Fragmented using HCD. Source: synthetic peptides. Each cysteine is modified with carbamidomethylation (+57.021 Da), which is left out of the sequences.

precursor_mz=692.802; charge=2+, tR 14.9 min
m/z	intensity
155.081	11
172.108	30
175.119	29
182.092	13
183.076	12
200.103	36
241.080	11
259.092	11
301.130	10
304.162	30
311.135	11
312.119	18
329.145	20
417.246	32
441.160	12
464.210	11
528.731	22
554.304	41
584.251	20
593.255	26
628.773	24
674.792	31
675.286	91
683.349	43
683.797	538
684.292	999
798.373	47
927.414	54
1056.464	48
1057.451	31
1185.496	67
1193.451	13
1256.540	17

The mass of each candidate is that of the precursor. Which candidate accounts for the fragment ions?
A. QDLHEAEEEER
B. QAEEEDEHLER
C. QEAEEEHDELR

Result: B, QAEEEDEHLER. Series b and y, matched ions: 4 for A, 16 for B and 10 for C.

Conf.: 99%
Peak identities: 172.11 is a2; 175.12 is y1; 182.09 is b2-H2O; 183.08 is b2-NH3; 200.10 is b2; 241.08 is int EE-H2O; 259.09 is int EE; 304.16 is y2; 311.14 is b3-H2O; 312.12 is b3-NH3; 329.15 is b3; 417.25 is y3; 441.16 is b4-NH3; 464.21 is y7^2; 528.73 is y8^2; 554.30 is y4; 584.25 is y9-H2O^2; 593.26 is y9^2; 628.77 is y10^2; 683.35 is y5; 683.80 is prec-H2O^2; 684.29 is prec-NH3^2; 798.37 is y6; 927.41 is y7; 1056.46 is y8; 1185.50 is y9; 1193.45 is b10-NH3; 1256.54 is y10